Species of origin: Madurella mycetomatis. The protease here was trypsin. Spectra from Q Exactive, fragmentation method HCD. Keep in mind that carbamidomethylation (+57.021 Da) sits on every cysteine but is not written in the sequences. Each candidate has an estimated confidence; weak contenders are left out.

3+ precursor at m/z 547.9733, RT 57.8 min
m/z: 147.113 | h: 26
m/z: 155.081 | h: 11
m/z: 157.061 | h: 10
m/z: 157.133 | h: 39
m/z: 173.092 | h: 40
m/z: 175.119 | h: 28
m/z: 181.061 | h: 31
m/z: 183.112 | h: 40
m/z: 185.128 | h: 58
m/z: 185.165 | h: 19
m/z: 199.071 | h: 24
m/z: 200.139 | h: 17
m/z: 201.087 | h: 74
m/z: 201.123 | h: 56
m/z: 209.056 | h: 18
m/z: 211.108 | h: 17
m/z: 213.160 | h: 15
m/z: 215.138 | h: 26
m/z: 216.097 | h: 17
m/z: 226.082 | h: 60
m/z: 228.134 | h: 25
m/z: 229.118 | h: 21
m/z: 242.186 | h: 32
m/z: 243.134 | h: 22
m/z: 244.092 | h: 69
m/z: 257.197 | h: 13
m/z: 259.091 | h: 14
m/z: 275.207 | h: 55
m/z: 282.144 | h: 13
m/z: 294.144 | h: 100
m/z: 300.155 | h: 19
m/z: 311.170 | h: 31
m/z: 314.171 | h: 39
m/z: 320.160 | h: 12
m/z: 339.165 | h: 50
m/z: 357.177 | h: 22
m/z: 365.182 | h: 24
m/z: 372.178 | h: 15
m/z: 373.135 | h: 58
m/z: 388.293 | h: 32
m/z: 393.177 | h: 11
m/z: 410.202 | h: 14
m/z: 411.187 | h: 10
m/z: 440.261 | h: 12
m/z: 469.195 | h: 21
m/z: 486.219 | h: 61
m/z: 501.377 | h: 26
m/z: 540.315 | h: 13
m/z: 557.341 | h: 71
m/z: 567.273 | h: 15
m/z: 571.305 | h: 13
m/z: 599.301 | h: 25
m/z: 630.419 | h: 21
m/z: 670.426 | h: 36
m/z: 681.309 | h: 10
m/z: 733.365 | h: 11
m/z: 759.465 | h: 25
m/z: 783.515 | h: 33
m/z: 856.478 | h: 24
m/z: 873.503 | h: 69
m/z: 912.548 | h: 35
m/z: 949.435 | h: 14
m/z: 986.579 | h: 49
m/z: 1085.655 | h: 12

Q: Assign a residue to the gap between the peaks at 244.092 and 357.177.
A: It works out to 113.085, which fits leucine or isoleucine (L/I) (residue mass 113.084).

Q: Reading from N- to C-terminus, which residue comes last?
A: Lysine, K.

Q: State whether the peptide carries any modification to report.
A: None to report.

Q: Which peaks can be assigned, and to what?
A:
- 244.092: b2
- 873.503: y7
- 486.219: int(LNEE)
- 226.082: b2-18
- 373.135: int(NEE)
- 275.207: y2
- 339.165: b3-18
- 986.579: y8
- 314.171: int(LAE)
- 388.293: y3
- 501.377: y4
- 147.113: y1
- 759.465: y6
- 856.478: y7-17
- 357.177: b3
- 630.419: y5
- 300.155: int(AEV)
- 216.097: a2
- 372.178: int(EEI)
- 410.202: b4-18
- 257.197: y2-18
- 282.144: int(AEV-18)
- 1085.655: y9
- 411.187: b4-17

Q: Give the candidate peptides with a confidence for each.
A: ENLAEVLNEEIIKK (0.99)

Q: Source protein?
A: Tyrosine--tRNA ligase (MMYC01_207742, A0A175VWQ8), residues 15 to 28.